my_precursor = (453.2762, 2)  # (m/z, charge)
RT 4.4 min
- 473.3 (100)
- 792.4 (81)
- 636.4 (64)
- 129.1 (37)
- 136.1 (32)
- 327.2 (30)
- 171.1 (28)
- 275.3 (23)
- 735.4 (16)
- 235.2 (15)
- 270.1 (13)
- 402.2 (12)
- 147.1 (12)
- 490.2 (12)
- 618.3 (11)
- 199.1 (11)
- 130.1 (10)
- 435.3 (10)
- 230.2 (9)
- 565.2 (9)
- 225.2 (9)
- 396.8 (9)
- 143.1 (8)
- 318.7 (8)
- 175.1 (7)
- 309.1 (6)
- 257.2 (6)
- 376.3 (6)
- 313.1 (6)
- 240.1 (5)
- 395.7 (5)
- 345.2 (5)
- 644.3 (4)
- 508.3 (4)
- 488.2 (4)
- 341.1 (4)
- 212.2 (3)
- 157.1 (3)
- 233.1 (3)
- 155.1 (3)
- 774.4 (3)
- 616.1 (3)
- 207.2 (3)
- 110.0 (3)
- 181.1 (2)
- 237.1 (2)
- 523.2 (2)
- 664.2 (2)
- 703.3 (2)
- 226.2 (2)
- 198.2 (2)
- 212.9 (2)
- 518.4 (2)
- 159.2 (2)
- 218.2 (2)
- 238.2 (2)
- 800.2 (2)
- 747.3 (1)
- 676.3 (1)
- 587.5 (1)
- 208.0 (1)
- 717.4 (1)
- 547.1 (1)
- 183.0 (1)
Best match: LGVYPTKK
Match confidence: secure
Mods: none; Molecular formula: C43H72N10O11; Theoretical neutral mass: 904.5382 Da; Observed mass: 904.538 Da; Order taken from the database: none
Ion assignments:
- 473.3 (100) [y4]
- 792.4 (81) [y7]
- 636.4 (64) [y5]
- 129.1 (37) [y1-H2O]
- 136.1 (32) [imm Y]
- 327.2 (30) [?]
- 171.1 (28) [b2]
- 275.3 (23) [y2]
- 735.4 (16) [y6]
- 235.2 (15) [?]
- 270.1 (13) [b3]
- 402.2 (12) [?]
- 147.1 (12) [y1]
- 490.2 (12) [?]
- 618.3 (11) [y5-H2O]
- 199.1 (11) [?]
- 130.1 (10) [?]
- 435.3 (10) [?]
- 230.2 (9) [?]
- 565.2 (9) [?]
- 225.2 (9) [?]
- 396.8 (9) [y7++]
- 143.1 (8) [a2]
- 318.7 (8) [y5++]
- 175.1 (7) [?]
- 309.1 (6) [?]
- 257.2 (6) [y2-H2O]
- 376.3 (6) [y3]
- 313.1 (6) [?]
- 240.1 (5) [?]
- 395.7 (5) [?]
- 345.2 (5) [?]
- 644.3 (4) [?]
- 508.3 (4) [?]
- 488.2 (4) [?]
- 341.1 (4) [?]
- 212.2 (3) [?]
- 157.1 (3) [?]
- 233.1 (3) [?]
- 155.1 (3) [?]
- 774.4 (3) [y7-H2O]
- 616.1 (3) [?]
- 207.2 (3) [?]
- 110.0 (3) [?]
- 181.1 (2) [?]
- 237.1 (2) [y4++]
- 523.2 (2) [?]
- 664.2 (2) [?]
- 703.3 (2) [?]
- 226.2 (2) [?]
- 198.2 (2) [?]
- 212.9 (2) [?]
- 518.4 (2) [?]
- 159.2 (2) [?]
- 218.2 (2) [?]
- 238.2 (2) [?]
- 800.2 (2) [?]
- 747.3 (1) [?]
- 676.3 (1) [?]
- 587.5 (1) [?]
- 208.0 (1) [?]
- 717.4 (1) [?]
- 547.1 (1) [?]
- 183.0 (1) [?]

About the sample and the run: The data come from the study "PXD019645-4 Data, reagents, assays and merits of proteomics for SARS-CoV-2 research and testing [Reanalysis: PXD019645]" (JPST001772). Proteins were cut into peptides with trypsin. Tandem mass spectra were obtained on Orbitrap Fusion Lumos. The fragment scans are low resolution (about ±0.5 m/z).